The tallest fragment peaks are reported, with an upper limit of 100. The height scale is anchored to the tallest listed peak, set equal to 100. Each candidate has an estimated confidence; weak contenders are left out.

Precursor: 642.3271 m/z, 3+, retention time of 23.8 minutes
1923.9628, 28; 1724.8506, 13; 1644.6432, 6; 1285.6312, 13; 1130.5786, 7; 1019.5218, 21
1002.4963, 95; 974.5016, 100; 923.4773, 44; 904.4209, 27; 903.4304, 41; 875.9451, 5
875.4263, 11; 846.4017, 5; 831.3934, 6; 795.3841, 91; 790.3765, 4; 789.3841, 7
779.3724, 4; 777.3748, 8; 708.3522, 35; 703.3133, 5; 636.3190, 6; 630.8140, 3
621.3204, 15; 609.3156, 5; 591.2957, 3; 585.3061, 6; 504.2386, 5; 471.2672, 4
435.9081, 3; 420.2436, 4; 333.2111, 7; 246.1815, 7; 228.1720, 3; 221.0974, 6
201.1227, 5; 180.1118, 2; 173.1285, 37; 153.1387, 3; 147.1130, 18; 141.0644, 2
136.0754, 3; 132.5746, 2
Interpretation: SIGGRGSSSGGVKSSGGSSSVK
ID confidence: 99%
Modified residues: none
Elemental formula: C75H133N27O32
Monoisotopic mass: 1923.9610 Da
Error: -0.8 ppm
Bonds covered: 13 of 21
Observed mass: 1923.959 Da
Order taken from the database: S1-I2, G3-R5, G6-S9, G16-S18
Peak annotations:
  147.1130 y1+
  173.1285 a2+
  201.1227 b2+
  228.1720 y2-H2O+
  246.1815 y2+
  333.2111 y3+
  420.2436 y4+
  471.2672 b5+
  609.3156 b14++
  621.3204 y7+
  636.3190 p-H2O+++
  708.3522 y8+
  777.3748 y9-H2O+
  789.3841 b9+
  795.3841 y9+
  831.3934 b20-H2O++
  846.4017 b10+
  903.4304 b11+
  923.4773 y10+
  974.5016 a12+
  1002.4963 b12+
  1724.8506 y20+

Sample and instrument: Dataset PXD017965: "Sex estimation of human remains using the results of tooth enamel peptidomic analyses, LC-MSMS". organism=Homo sapiens. Sample details: material: tooth enamel (archaeological remains). Take into account that no protease digestion was applied to these peptides. Instrument = Q Exactive.